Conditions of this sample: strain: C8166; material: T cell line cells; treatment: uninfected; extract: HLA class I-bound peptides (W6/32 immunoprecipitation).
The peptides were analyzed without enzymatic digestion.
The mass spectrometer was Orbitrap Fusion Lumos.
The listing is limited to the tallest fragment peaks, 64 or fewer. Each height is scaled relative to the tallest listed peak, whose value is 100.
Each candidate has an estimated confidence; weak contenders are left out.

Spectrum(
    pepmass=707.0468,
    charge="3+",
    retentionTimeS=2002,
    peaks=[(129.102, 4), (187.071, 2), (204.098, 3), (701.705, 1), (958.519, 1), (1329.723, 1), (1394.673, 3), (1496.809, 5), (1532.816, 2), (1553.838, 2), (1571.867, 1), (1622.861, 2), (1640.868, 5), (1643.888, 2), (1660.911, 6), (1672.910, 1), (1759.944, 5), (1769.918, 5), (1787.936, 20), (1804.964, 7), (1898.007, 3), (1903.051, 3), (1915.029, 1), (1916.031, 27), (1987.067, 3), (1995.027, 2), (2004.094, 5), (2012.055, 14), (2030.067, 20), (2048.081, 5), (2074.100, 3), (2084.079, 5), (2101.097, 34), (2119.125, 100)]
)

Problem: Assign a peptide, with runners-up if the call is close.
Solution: DTNKKQINVARLDGSFKNA
Estimated probability: 99%
Other possibilities: none

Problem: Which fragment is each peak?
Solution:
204.10  y2
1532.82  y14
1660.91  y15
1903.05  y17
2004.09  y18
1496.81  b13
1553.84  b14
1640.87  b15
1787.94  b16
1916.03  b17
958.52  b17^2+
2030.07  b18
187.07  y2-NH3
1643.89  y15-NH3
1987.07  y18-NH3
1622.86  b15-H2O
1769.92  b16-H2O
1898.01  b17-H2O
2012.06  b18-H2O
1759.94  a16
2119.13  p

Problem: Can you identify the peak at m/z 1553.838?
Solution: m/z 1553.838, ion b14, the first 14 residues (DTNKKQINVARLDG), charge 1+.

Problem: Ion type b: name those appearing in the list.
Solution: b13, b14, b15, b16, b17 and b18.

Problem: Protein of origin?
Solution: Prolow-density lipoprotein receptor-related protein 1 (LRP1, Q07954), residues 1678 to 1696.

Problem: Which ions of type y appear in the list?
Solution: y2, y14, y15, y17 and y18.